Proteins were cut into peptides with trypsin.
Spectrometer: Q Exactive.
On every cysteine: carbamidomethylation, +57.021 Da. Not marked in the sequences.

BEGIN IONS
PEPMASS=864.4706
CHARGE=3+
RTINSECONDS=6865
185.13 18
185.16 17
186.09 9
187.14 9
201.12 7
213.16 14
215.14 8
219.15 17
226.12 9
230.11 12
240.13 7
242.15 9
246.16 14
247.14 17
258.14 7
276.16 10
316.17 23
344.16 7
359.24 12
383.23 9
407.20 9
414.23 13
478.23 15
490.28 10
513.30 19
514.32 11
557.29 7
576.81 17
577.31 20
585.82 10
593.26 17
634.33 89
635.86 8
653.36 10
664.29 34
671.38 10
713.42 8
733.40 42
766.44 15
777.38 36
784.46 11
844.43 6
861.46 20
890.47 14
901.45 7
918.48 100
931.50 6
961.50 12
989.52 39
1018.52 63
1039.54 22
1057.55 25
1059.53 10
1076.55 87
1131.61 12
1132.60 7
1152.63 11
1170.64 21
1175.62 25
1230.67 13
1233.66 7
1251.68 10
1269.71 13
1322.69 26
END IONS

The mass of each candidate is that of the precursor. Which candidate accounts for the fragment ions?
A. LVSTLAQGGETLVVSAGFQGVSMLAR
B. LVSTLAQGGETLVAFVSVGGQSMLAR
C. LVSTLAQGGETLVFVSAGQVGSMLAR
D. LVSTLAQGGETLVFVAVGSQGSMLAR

C
Matched b and y ions stand at 14 for A, 14 for B, 19 for C and 15 for D.

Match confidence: almost certain
Marked peaks:
- 185.13: internal LA
- 185.16: a2+
- 186.09: internal QG
- 187.14: internal TL-CO
- 213.16: b2+
- 215.14: internal TL
- 219.15: internal VF-CO
- 240.13: internal VSA-H2O
- 246.16: y2+
- 247.14: internal VF
- 258.14: internal VSA
- 344.16: internal SAGQ
- 359.24: y3+
- 383.23: b4-H2O+
- 414.23: internal TLAQ
- 490.28: y4+
- 514.32: b5+
- 577.31: y5+
- 634.33: y6+
- 713.42: b7+
- 733.40: y7+
- 844.43: y8-NH3+
- 861.46: y8+
- 901.45: y9-NH3+
- 918.48: y9+
- 989.52: y10+
- 1039.54: y21++
- 1057.55: b11+
- 1059.53: y11-NH3+
- 1076.55: y11+
- 1152.63: b12-H2O+
- 1170.64: b12+
- 1175.62: y12+
- 1269.71: b13+
- 1322.69: y13+